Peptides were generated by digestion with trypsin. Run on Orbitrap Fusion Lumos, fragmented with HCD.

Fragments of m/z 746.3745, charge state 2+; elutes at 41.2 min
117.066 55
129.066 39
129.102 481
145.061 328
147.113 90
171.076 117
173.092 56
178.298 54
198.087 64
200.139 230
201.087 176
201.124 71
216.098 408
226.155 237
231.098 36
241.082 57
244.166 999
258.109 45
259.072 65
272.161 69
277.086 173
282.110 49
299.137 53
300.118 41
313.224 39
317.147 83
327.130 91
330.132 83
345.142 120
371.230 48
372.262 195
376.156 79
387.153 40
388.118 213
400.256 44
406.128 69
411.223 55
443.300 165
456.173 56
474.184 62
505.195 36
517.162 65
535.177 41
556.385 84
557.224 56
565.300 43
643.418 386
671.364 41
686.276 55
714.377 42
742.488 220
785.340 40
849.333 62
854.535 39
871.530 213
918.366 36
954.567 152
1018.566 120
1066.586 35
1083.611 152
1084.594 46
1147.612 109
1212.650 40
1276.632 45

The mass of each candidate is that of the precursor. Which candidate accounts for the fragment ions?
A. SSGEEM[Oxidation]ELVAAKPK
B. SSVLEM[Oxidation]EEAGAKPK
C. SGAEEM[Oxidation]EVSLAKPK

SGAEEM[Oxidation]EVSLAKPK, listed as C.

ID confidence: 99%
Fragment annotation:
* 117.066 = a2
* 129.066 = internal GA
* 129.102 = y1-H2O
* 145.061 = b2
* 147.113 = y1
* 173.092 = internal AE-CO
* 198.087 = b3-H2O
* 200.139 = internal AK
* 201.087 = internal AE
* 201.124 = internal SL
* 216.098 = b3
* 226.155 = y2-H2O
* 244.166 = y2
* 258.109 = internal GAE
* 272.161 = internal SLA
* 277.086 = internal EM[Oxidation]
* 313.224 = internal LAK
* 317.147 = a4
* 327.130 = b4-H2O
* 330.132 = internal AEE
* 345.142 = b4
* 371.230 = internal VSLA
* 372.262 = y3
* 376.156 = internal M[Oxidation]EV
* 387.153 = internal GAEE
* 388.118 = internal EEM[Oxidation]-H2O
* 400.256 = internal SLAK
* 406.128 = internal EEM[Oxidation]
* 443.300 = y4
* 456.173 = b5-H2O
* 474.184 = b5
* 505.195 = internal EM[Oxidation]EV
* 556.385 = y5
* 557.224 = b6-CH4SO
* 565.300 = y10-H2O++
* 643.418 = y6
* 714.377 = precursor-CH4SO++
* 742.488 = y7
* 785.340 = b8-CH4SO
* 849.333 = b8
* 871.530 = y8
* 918.366 = b9-H2O
* 954.567 = y9-CH4SO
* 1018.566 = y9
* 1083.611 = y10-CH4SO
* 1147.612 = y10
* 1212.650 = y11-CH4SO
* 1276.632 = y11